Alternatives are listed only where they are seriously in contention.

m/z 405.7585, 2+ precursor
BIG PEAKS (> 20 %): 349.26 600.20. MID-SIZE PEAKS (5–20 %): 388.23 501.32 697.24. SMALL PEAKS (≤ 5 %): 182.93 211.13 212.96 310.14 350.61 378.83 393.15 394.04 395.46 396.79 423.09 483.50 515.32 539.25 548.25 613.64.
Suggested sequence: IPVLPSGK, firm, 99%
PTMs: none; Molecular formula: C38H67N9O10; Calculated monoisotopic mass: 809.5011 Da; Matched intensity: 86%; Bonds covered: 4 of 7; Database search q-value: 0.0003; Protein match: AMP-dependent synthetase and ligase (Amuc_1720, B2UMI2); Position in protein: 693-700
Labelled peaks: y(4) at 388.23; y(5) at 501.32; y(6) at 600.20; y(7) at 697.24; y(7)++ at 349.26; b(2) at 211.13; b(3) at 310.14; prec-H2O++ at 396.79

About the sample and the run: This one is from Akkermansia muciniphila ATCC BAA-835. Cell pellets lysed in SDS/DTT buffer by sonication; 40 µg protein run on a Bis-Tris gel, each lane cut into 3 slices, in-gel trypsin digestion; nLC-MS/MS on LTQ-Orbitrap XL, MaxQuant label-free quantification. The sample: strain: Muc T (ATCC BAA-835); material: cells; genotype: wild type; medium: basal medium with 0.5% purified mucin; time: 15 h. Enzymatic digestion was performed using trypsin. Peptide fragmentation: CID. MS2 resolution: low (0.5 m/z tolerance).